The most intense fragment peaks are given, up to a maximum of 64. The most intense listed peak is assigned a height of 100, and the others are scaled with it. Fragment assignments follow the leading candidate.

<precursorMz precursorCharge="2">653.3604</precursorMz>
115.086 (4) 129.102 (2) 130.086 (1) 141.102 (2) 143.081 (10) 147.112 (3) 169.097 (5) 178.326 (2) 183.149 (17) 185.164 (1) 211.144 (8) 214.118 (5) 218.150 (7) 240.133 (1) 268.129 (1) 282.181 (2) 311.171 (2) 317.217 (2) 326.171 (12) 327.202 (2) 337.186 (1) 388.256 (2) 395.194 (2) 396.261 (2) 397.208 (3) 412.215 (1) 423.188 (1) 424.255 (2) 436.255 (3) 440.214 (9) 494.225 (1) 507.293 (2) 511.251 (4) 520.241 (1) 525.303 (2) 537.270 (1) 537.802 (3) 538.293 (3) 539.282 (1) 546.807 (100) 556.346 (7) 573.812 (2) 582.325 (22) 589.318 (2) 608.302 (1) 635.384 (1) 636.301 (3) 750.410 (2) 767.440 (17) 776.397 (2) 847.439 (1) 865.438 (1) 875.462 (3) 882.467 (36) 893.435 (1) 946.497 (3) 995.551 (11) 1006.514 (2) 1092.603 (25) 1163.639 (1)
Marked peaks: {"y11++": 546.807, "y9": 882.467, "y11": 1092.603, "y12++": 582.325, "internal PI-CO": 183.149, "y8": 767.440, "internal PID": 326.171, "y10": 995.551, "b2": 143.081, "internal PIDN": 440.214, "internal PI": 211.144, "y2": 218.150, "y6": 556.346, "internal AP": 169.097, "b3": 214.118, "a2": 115.086, "y11-NH3++": 538.293, "internal APID": 397.208, "internal PPAAV": 436.255, "y1": 147.112, "b7-NH3": 636.301, "y11-H2O++": 537.802, "y3": 317.217, "internal API": 282.181, "b4": 311.171, "y1-H2O": 129.102, "internal AP-CO": 141.102, "y4": 388.256, "y8-NH3": 750.410, "internal PPAAVA": 507.293, "y12-NH3++": 573.812, "a5": 396.261, "y7++": 327.202, "b5": 424.255, "y12": 1163.639, "b6": 539.282, "internal PPAA": 337.186, "internal PIDNP": 537.270, "internal AAP": 240.133, "y9-NH3": 865.438, "y1-NH3": 130.086}
Best match: AAAPIDNPPAAVAK (high)
Modified residues: none
Calculated monoisotopic mass: 1304.7089 Da
Explained intensity: 91%
Backbone bonds with an ion: 11 of 13
Precursor neutral mass: 1304.706 Da

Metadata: Species listed for the study: Yarrowia lipolytica and Rhodotorula toruloides. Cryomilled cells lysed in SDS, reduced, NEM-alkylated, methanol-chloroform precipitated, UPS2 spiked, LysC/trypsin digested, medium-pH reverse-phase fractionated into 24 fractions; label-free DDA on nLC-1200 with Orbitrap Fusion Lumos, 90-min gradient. Experimental condition: strain: IFO0880; material: cells; method: label-free data-dependent acquisition, Orbitrap Fusion Lumos. Enzyme: trypsin. Method used for fragmentation: HCD.